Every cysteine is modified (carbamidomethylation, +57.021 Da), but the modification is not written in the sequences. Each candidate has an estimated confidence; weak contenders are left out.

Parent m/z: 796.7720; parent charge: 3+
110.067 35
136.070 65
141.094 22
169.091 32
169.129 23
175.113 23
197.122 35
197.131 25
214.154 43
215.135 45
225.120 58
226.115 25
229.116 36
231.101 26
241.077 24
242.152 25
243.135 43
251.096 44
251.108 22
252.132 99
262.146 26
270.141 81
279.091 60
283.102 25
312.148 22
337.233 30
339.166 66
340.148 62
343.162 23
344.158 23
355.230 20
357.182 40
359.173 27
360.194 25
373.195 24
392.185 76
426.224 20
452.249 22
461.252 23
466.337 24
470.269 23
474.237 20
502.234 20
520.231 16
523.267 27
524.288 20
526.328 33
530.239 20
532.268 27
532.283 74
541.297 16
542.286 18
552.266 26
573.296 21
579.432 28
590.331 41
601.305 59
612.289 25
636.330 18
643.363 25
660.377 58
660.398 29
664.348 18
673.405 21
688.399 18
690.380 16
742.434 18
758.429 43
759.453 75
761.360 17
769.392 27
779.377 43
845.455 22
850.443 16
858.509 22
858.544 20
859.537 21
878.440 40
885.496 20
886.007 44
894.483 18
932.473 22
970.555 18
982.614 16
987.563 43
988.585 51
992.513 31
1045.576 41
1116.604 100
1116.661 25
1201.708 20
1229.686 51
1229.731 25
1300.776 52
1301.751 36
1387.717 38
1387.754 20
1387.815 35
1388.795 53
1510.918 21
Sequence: QLDYVPATISALEEVVKATQGR (almost certain, 99%)
Modified residues: none
Formula: C105H174N28O35
Calculated mass: 2387.2696 Da
Precursor mass error: +10.3 ppm
Matched intensity: 32%
Bond coverage: 14 of 21
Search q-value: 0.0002
Residues the ladder does not order: Q1-L2, P6-I9, S10-A11, Q20-R22
Assigned peaks: 214.154: a(2)+ | 225.120: b(2)-NH3+ | 242.152: b(2)+ | 339.166: b(3)-H2O+ | 340.148: b(3)-NH3+ | 357.182: b(3)+ | 360.194: y(3)+ | 392.185: int(LDY) | 461.252: y(4)+ | 502.234: b(4)-H2O+ | 520.231: b(4)+ | 532.283: y(5)+ | 541.297: int(PATISA) | 601.305: b(5)-H2O+ | 643.363: y(6)-NH3+ | 660.377: y(6)+ | 742.434: y(7)-NH3+ | 759.453: y(7)+ | 769.392: b(7)-H2O+ | 858.509: y(8)+ | 885.496: y(17)++ | 987.563: y(9)+ | 1116.604: y(10)+ | 1229.686: y(11)+ | 1387.754: y(13)+

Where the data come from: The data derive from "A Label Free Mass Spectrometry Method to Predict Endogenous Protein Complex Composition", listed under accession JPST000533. The sample was sourced from Arabidopsis thaliana. The protease used was trypsin.